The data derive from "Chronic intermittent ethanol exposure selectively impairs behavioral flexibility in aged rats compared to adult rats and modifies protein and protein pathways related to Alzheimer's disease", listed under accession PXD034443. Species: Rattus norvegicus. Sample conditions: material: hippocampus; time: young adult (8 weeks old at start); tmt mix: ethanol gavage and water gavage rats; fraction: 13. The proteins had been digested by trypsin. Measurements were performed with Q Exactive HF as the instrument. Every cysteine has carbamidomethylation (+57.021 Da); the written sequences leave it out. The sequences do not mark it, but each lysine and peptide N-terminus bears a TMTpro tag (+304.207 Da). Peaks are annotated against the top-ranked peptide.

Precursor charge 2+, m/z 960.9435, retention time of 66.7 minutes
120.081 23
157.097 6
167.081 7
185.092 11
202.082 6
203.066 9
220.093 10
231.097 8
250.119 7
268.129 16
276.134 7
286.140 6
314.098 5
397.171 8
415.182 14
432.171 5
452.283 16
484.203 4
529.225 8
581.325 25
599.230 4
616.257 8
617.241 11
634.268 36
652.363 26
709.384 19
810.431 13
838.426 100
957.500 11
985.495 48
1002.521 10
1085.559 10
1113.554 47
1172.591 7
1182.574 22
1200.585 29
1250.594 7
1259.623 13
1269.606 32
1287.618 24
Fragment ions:
- 120.08: Imm-F
- 157.10: int. SP-CO
- 167.08: int. SP-H2O
- 185.09: int. SP
- 202.08: y2-H2O
- 203.07: y2-NH3
- 220.09: y2
- 231.10: int. TE
- 268.13: int. PST-H2O
- 276.13: int. FQ
- 286.14: int. PST
- 415.18: int. PSTE
- 432.17: y4-H2O
- 452.28: b1
- 529.23: int. PSTEN
- 581.33: b2
- 616.26: y6-H2O
- 617.24: y6-NH3
- 634.27: y6
- 652.36: b3
- 709.38: b4
- 810.43: a5
- 838.43: b5
- 957.50: a6
- 985.50: b6
- 1085.56: a7
- 1113.55: b7
- 1172.59: a8
- 1182.57: b8-H2O
- 1200.59: b8
- 1259.62: a9
- 1269.61: b9-H2O
- 1287.62: b9
Best match: FEAGEFQSSPSTENS
Certainty: 99%
Not ruled out: -
Modifications: only the fixed ones
Formula: C76[13C]7H122N18[15N]2O32
Precursor mass error: +0.8 ppm
Matched intensity: 93%
Backbone bonds with an ion: 10 of 14
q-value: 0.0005
Measured neutral mass: 1919.872 Da
Order not shown by the fragments: P10-E13, N14-S15